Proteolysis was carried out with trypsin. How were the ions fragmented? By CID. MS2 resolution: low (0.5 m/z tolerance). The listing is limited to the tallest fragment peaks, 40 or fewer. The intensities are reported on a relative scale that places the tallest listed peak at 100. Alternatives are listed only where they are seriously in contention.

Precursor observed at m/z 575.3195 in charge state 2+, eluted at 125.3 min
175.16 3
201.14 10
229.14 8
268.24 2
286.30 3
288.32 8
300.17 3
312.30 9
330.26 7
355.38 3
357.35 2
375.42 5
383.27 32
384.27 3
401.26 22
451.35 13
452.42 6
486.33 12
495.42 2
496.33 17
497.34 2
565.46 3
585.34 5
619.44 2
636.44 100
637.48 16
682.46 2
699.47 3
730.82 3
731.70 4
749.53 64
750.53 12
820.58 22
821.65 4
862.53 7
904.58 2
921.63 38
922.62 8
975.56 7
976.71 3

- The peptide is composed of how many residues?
  10 residues in total.

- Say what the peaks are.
  y1 +R = 175.16 | y2 +L = 288.32 | y3 +Y = 451.35 | y4 +N = 565.46 | y5 +A = 636.44 | y6 +L = 749.53 | y6(2+) = 375.42 | y7 +A = 820.58 | y8 +T = 921.63 | b2 +DI = 229.14 | b3 +T = 330.26 | b4 +A = 401.26 | b6 +LA = 585.34 | b7 +N = 699.47 | b8 +Y = 862.53 | b9 +L = 975.56 | y5-NH3 = 619.44 | y8-NH3 = 904.58 | b3-H2O = 312.30 | b4-H2O = 383.27 | b5-H2O = 496.33 | b7-NH3 = 682.46 | a2 = 201.14 | a5 = 486.33 | b5-H2O iso1 = 497.34 | y5 iso1 = 637.48 | y6 iso1 = 750.53 | y7 iso1 = 821.65 | y8 iso1 = 922.62 | b9 iso1 = 976.71

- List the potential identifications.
  DITALANYLR - high, 99%